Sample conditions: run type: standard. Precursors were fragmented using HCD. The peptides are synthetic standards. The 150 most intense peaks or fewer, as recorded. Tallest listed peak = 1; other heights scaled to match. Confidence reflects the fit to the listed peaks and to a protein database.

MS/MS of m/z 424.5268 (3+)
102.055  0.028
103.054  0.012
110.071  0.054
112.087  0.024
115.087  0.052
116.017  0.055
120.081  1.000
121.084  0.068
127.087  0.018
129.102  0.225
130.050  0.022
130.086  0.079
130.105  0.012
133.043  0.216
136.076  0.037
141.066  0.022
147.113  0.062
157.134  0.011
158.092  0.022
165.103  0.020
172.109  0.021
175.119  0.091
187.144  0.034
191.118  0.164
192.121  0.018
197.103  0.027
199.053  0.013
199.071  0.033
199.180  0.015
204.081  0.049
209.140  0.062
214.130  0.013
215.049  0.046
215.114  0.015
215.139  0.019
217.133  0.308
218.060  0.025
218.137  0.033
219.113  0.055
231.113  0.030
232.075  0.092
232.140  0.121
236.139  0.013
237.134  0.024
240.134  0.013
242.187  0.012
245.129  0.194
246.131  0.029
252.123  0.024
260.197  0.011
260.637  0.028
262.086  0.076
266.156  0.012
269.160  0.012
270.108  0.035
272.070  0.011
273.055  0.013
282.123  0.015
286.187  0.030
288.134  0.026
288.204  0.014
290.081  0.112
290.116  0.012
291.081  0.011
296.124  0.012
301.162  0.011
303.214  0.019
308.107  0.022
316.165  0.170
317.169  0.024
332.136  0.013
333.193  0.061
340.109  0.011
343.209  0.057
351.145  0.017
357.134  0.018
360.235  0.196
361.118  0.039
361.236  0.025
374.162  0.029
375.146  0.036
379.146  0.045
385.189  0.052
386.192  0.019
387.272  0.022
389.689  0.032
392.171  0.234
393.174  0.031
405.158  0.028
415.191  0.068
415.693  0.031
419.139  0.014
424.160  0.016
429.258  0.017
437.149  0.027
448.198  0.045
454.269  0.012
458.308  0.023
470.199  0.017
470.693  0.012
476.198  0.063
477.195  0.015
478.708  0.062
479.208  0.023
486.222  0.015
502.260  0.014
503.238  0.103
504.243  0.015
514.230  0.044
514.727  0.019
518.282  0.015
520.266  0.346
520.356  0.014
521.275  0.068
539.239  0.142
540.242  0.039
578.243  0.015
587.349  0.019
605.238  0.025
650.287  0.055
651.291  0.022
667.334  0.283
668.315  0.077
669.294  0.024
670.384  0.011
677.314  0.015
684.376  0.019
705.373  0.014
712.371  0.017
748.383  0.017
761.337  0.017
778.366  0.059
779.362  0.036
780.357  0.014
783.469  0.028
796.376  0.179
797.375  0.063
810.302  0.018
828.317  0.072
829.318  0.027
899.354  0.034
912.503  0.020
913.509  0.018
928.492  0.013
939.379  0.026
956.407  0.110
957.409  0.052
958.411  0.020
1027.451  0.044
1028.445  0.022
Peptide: PFAC[Carbamidomethyl]EFC[Carbamidomethyl]GRK, confident, 99%
Molecular formula: C55H82N16O15S2
Mass error: -0.1 ppm
Bond coverage: 8 of 9
Order not shown by the fragments: P1-F2
Peak labels: 102.055: imm. E, 112.087: imm. R-NH3, 120.081: imm. F, 121.084: imm. F+i, 129.102: y1-H2O, 130.086: y1-NH3, 130.105: y1-H2O+i, 133.043: imm. C(cam), 147.113: y1, 172.109: y3-NH3^2, 191.118: internal FA-CO, 192.121: internal FA-CO+i, 204.081: internal AC[Carbamidomethyl]-CO, 214.130: internal GR, 217.133: a2, 218.060: internal C[Carbamidomethyl]G, 218.137: a2+i, 219.113: internal FA, 232.075: internal AC[Carbamidomethyl], 245.129: b2, 246.131: b2+i, 252.123: y4-NH3^2, 260.637: y4^2, 262.086: internal C[Carbamidomethyl]E-CO, 272.070: internal C[Carbamidomethyl]E-H2O, 286.187: y2-NH3, 290.081: internal C[Carbamidomethyl]E, 291.081: internal C[Carbamidomethyl]E+i, 303.214: y2, 308.107: internal FC[Carbamidomethyl], 316.165: b3, 317.169: b3+i, 343.209: y3-NH3, 360.235: y3, 361.118: internal AC[Carbamidomethyl]E, 361.236: y3+i, 374.162: internal C[Carbamidomethyl]GR, 379.146: internal FAC[Carbamidomethyl], 389.689: y6-H2O^2, 419.139: internal C[Carbamidomethyl]EF-H2O, 437.149: internal C[Carbamidomethyl]EF, 448.198: a4, 470.199: y7-NH3^2, 476.198: b4, 478.708: y7^2, 479.208: y7^2+i, 503.238: y4-NH3, 504.243: y4-NH3+i, 514.230: y8^2, 514.727: y8^2+i, 520.266: y4, 605.238: b5, 667.334: y5, 778.366: y6-H2O, 796.376: y6, 797.375: y6+i, 939.379: y7-NH3, 956.407: y7, 957.409: y7+i, 958.411: y7+2i, 1027.451: y8